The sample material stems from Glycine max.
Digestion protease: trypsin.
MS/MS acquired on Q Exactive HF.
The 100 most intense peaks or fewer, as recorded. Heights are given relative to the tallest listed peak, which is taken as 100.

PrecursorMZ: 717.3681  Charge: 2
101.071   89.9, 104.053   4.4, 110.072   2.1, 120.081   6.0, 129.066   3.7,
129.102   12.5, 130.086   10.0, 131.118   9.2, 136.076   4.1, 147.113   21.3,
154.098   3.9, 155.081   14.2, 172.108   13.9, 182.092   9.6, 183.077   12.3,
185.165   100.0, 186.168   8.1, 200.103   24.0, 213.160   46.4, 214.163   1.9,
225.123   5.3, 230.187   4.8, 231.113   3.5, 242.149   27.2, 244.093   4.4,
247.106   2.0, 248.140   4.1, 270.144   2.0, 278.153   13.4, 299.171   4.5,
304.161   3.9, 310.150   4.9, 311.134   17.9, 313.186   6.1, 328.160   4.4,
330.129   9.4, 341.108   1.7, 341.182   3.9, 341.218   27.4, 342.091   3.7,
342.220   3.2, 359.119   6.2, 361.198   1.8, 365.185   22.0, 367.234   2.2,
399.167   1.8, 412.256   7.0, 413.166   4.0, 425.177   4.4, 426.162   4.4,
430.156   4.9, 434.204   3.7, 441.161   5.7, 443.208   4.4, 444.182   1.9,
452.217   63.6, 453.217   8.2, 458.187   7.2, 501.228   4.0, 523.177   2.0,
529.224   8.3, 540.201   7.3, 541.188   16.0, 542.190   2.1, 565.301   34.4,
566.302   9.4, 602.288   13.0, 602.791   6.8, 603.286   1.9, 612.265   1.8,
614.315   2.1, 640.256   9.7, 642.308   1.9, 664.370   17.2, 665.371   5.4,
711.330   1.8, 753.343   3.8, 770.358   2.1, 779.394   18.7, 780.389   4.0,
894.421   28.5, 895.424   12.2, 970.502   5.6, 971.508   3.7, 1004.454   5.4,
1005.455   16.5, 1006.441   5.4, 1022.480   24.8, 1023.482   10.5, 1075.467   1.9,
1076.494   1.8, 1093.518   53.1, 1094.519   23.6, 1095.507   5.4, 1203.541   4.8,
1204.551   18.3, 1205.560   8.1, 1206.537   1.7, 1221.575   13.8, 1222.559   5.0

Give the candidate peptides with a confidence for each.
VLQAQDDVISSMK (very high)

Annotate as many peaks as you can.
Q immonium (101.07), M immonium (104.05), y1-H2O (129.10), y1-NH3 (130.09), y1 (147.11), internal QA-CO (172.11), a2 (185.17), a2 M+1 (186.17), internal QA (200.10), b2 (213.16), b2 M+1 (214.16), internal LQ (242.15), internal QD (244.09), y2 (278.15), internal LQA (313.19), internal QAQ (328.16), internal DDV (330.13), b3 (341.22), b3 M+1 (342.22), internal QDD (359.12), y3 (365.19), b4 (412.26), internal AQDD (430.16), y4-H2O (434.20), y4 (452.22), y4 M+1 (453.22), internal QDDV (458.19), y5 (565.30), y5 M+1 (566.30), y11-H2O^2+ (602.29), y11-H2O^2+ M+1 (602.79), y6 (664.37), y6 M+1 (665.37), b7-NH3 (753.34), y7 (779.39), y8 (894.42), y8 M+1 (895.42), y9-NH3 (1005.46), y9 (1022.48), y9 M+1 (1023.48), y10-NH3 (1076.49), y10 (1093.52), y10 M+1 (1094.52), y11-NH3 (1204.55), y11-NH3 M+1 (1205.56), y11 (1221.58)

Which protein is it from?
V-type proton ATPase subunit E (C6SX09), residues 81 to 93; the same sequence is also encoded elsewhere (other genes: 7).

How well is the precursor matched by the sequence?
Referenced to the computed m/z of 717.3689, the error is -1.1 ppm.